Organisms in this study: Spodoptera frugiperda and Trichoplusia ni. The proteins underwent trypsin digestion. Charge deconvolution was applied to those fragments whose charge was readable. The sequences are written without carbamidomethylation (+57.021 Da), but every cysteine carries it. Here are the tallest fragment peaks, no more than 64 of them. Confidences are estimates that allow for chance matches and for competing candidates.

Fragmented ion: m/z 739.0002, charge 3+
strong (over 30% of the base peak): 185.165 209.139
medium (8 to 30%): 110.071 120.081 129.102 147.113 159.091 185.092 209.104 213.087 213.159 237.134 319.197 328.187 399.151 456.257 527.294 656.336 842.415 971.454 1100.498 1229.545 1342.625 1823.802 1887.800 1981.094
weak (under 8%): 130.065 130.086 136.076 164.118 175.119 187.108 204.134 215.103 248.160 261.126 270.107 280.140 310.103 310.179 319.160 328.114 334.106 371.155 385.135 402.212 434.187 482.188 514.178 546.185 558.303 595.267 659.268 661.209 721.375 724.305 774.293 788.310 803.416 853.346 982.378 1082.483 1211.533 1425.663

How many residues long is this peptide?
19 amino acid residues.

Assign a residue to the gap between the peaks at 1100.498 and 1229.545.
The spacing of 129.047 matches glutamate (E), whose residue mass is 129.043.

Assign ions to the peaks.
ion	m/z
y1 +K	147.113
y2 +T	248.160
y3 +A	319.197
y4 +H	456.257
y5 +A	527.294
y6 +E	656.336
y7 +W	842.415
y8 +E	971.454
y9 +E	1100.498
y10 +E	1229.545
y11 +L	1342.625
y16	1887.800
b2 +LV	213.159
b3 +D	328.187
y1-18	129.102
y1-17	130.086
y9-18	1082.483
y10-18	1211.533
y12-64	1425.663
y16-64	1823.802
b3-18	310.179
a2	185.165
DP-28 internal	185.092
VD-28 internal	187.108
AH internal	209.104
DP internal	213.087
VD internal	215.103
M[Oxidation]L internal	261.126
PDG internal	270.107
AHA internal	280.140
DPD internal	328.114
GEM[Oxidation] internal	334.106
DPDG internal	385.135
PDGE internal	399.151
PDGEM[Oxidation] internal	546.185
PDGEM[Oxidation]L internal	659.268
imm(H)	110.071
imm(W)	159.091

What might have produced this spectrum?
{"LVDPDGEM[Oxidation]LEEEWEAHATK": 0.99}

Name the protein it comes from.
Phosphoacetylglucosamine mutase (LOC118270446, A0A9R0EXN3, Spodoptera frugiperda), residues 80 to 98.

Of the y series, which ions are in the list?
y1, y2, y3, y4, y5, y6, y7, y8, y9, y10, y11 and y16.